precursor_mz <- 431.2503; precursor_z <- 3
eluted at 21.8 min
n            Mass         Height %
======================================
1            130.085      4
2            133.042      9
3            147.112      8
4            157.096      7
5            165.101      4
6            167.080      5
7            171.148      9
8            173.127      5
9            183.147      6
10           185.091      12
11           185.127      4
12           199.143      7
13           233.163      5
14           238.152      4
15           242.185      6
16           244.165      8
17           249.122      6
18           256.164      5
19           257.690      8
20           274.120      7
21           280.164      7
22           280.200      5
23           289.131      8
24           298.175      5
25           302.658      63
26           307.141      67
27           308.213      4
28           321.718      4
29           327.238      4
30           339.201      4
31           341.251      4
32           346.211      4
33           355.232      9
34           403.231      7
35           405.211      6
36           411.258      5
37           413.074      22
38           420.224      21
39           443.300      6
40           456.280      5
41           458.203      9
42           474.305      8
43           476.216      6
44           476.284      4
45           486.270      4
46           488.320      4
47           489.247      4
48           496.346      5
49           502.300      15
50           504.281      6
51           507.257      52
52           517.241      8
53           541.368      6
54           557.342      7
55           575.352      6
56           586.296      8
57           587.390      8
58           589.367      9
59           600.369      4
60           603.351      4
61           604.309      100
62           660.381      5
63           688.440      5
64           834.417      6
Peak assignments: 147.112 is y1 | 307.141 is y2 | 420.224 is y3 | 507.257 is y4 | 604.309 is y5 | 302.658 is y5^2 | 242.185 is b2 | 341.251 is b3 | 587.390 is b5 | 688.440 is b6 | 130.085 is y1-17 | 289.131 is y2-18 | 489.247 is y4-18 | 586.296 is y5-18 | 834.417 is y7-18 | 157.096 is PS-28 internal | 167.080 is PS-18 internal | 171.148 is VV-28 internal | 185.091 is PS internal | 199.143 is VV internal | 249.122 is FT internal | 274.120 is IC[+57.0215] internal | 280.164 is PSI-18 internal | 298.175 is PSI internal | 327.238 is KVV internal | 346.211 is VVF internal | 458.203 is PSIC[+57.0215] internal | 474.305 is KVVF internal | 133.042 is imm(C(cam))
Peptide call: IKVVFTPSIC[+57.0215]K (high)
Modifications: carbamidomethylation on C10
Theoretical neutral mass: 1290.7370 Da
Mass error: -6.1 ppm
Explained intensity: 68%
Cleavages seen: 8 of 10
Residues the ladder does not order: I1-K2, V4-F5

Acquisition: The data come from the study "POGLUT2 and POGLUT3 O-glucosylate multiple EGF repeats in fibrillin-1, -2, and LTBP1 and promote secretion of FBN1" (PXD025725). The specimen is from Homo sapiens. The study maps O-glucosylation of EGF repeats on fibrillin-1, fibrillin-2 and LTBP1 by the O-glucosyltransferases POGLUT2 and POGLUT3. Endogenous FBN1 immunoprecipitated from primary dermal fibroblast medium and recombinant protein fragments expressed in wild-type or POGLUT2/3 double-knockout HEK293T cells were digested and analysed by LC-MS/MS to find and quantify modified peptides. Digested with trypsin. Spectra from Q Exactive, fragmentation method HCD.